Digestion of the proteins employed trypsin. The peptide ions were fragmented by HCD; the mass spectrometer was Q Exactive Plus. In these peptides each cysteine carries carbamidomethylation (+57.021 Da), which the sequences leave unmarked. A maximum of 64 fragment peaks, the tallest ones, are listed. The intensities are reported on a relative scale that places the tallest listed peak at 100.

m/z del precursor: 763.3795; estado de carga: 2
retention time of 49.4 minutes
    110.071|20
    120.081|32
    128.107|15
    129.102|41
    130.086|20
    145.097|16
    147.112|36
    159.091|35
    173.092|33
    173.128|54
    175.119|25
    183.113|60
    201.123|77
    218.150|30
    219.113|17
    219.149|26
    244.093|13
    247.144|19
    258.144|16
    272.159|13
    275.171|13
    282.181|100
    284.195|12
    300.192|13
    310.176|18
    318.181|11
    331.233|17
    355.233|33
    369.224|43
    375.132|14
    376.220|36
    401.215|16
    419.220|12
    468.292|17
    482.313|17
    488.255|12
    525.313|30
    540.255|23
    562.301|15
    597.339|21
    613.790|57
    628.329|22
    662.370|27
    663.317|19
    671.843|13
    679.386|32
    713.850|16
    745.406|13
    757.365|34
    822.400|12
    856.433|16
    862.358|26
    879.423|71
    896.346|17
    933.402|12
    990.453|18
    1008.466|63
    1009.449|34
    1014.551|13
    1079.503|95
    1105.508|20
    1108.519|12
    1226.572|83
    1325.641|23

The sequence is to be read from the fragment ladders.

At charge 2+, a precursor m/z of 763.3795 gives a neutral mass of 1524.744 Da.

y ions read from the C-terminal end; the starting point is water plus a proton (19.018):
y1 147.112: +128.094 = K
y2 218.150: +71.038 = A
y3 331.233: +113.083 = L/I
y4 468.292: +137.059 = H
y5 525.313: +57.021 = G
y6 662.370: +137.057 = H
y7 822.400: +160.030 = C(+57.02)
y8 879.423: +57.023 = G
y9 1008.466: +129.043 = E
y10 1079.503: +71.037 = A
y11 1226.572: +147.069 = F
y12 1325.641: +99.069 = V
From the last y ion up to MH+: 200.11 = a gap consistent with L/I + S, or T + V

For the b series, read from the N-terminus and start from a proton (1.007):
b2 201.123: +200.116 = a gap consistent with L/I + S, or T + V
b3 300.192: +99.069 = V

Result: <gap 200.116>VFAEGCHGHLAK, incomplete where a mass is shown. Mass does not tell L from I, so L stands for either.

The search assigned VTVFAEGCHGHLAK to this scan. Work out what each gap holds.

200.116 Da is VT, whose residues add up to 200.116.
The peptide's calculated mass is 1524.751 Da.

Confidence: 0.99
Matched peaks:
m/z 147.112: y1
m/z 218.150: y2
m/z 331.233: y3
m/z 468.292: y4
m/z 525.313: y5
m/z 662.370: y6
m/z 822.400: y7
m/z 879.423: y8
m/z 1008.466: y9
m/z 1079.503: y10
m/z 540.255: y10²⁺
m/z 1226.572: y11
m/z 613.790: y11²⁺
m/z 1325.641: y12
m/z 663.317: y12²⁺
m/z 713.850: y13²⁺
m/z 201.123: b2
m/z 300.192: b3
m/z 129.102: y1-H2O
m/z 130.086: y1-NH3
m/z 990.453: y9-H2O
m/z 183.113: b2-H2O
m/z 282.181: b3-H2O
m/z 173.128: a2
m/z 219.113: int. FA
m/z 219.149: int. VF-CO
m/z 247.144: int. VF
m/z 318.181: int. VFA
m/z 110.071: imm. H
m/z 120.081: imm. F